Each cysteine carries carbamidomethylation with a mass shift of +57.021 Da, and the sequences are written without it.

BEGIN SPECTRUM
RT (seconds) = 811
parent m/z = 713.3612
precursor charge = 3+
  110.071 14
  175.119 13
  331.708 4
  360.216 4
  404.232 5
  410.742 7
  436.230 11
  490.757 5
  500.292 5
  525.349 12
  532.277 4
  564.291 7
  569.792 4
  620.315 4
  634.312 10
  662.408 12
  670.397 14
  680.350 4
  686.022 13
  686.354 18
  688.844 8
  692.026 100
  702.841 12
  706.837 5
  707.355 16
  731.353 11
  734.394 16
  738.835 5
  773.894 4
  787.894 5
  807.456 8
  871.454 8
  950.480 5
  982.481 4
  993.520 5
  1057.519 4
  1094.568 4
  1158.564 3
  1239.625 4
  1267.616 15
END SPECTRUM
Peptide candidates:
* RALALHGTCTGEHGIGM[+15.9949]GKR, probability 0.99
Mods: oxidation on M17
Calculated mass: 2137.0633 Da
Bond coverage: 12 of 19
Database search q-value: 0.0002
Protein match: Probable D-lactate dehydrogenase, mitochondrial (LDHD, Q86WU2)
Protein positions: 454-473
Protein's organism: Homo sapiens
Neutral mass: 2137.062 Da
Ions assigned: 110.07 [immonium H] | 175.12 [y1] | 331.71 [b6^2] | 360.22 [b7^2] | 404.23 [y8-64^2] | 410.74 [b8^2] | 436.23 [y8^2] | 490.76 [b9^2] | 500.29 [y5-64] | 525.35 [b5] | 532.28 [b10-18^2] | 564.29 [y5] | 569.79 [b11^2] | 634.31 [b12^2] | 662.41 [b6] | 670.40 [y7-64] | 692.03 [p-64^3] | 702.84 [b13^2] | 706.84 [y14-64^2] | 707.36 [p-18^3] | 731.35 [b14^2] | 734.39 [y7] | 738.84 [y14^2] | 787.89 [b15^2] | 807.46 [y8-64] | 871.45 [y8] | 982.48 [b19^2] | 993.52 [y10-64] | 1057.52 [y10] | 1094.57 [y11-64] | 1158.56 [y11] | 1239.63 [a12] | 1267.62 [b12]

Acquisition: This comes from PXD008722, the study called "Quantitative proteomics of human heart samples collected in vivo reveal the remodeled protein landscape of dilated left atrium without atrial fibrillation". Origin (species): Homo sapiens. Experimental condition: material: right atrium biopsy; clinical group: mitral valve regurgitation; fraction: 12. Enzyme: trypsin. Spectra were recorded on Q Exactive using HCD fragmentation.